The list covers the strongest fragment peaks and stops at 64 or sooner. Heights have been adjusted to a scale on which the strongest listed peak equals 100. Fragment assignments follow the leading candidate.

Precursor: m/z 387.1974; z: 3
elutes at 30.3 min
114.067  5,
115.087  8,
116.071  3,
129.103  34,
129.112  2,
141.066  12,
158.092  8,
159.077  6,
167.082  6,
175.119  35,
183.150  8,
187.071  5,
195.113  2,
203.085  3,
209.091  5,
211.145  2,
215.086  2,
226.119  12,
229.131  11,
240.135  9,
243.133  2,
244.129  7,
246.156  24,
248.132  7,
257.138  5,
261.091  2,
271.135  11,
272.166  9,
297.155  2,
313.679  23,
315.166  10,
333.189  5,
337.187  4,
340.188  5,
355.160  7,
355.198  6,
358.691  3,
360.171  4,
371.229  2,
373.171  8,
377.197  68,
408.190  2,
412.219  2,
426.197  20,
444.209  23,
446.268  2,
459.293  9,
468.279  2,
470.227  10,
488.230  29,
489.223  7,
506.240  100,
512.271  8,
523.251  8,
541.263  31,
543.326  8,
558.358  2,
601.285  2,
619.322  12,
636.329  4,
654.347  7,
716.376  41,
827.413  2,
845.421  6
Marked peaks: y(1) (175.119) | y(2) (246.156) | y(3) (377.197) | y(4) (506.240) | y(5) (619.322) | y(6) (716.376) | y(6) 2+ (358.691) | y(7) (845.421) | b(2) (187.071) | b(3) (315.166) | b(4) (444.209) | b(5) (541.263) | b(5) 2+ (271.135) | b(6) (654.347) | y(1)-NH3 (158.092) | y(2)-NH3 (229.131) | y(3)-NH3 (360.171) | y(4)-H2O (488.230) | y(7)-H2O (827.413) | b(3)-H2O (297.155) | b(4)-H2O (426.197) | b(5)-H2O (523.251) | b(6)-H2O (636.329) | a(2) (159.077) | int(PL-CO) (183.150) | int(MA) (203.085) | int(PL) (211.145) | int(LE) (243.133) | int(DK) (244.129) | int(EM) (261.091) | int(KEP-H2O) (337.187) | int(EPL) (340.188) | int(DKE-H2O) (355.160) | int(KEP) (355.198) | int(DKE) (373.171) | int(KEPL) (468.279) | int(DKEP) (470.227) | immonium R (129.112)
Sequences that fit:
1) ADKEPLEMAR | confident
Modifications: none
Elemental formula: C48H82N14O17S
Theoretical neutral mass: 1158.5703 Da
Error: +0.1 ppm
Matched intensity: 74%
Bond coverage: 8 of 9

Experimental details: This sample is of Homo sapiens origin. The sample was digested using trypsin. Fragmented using HCD.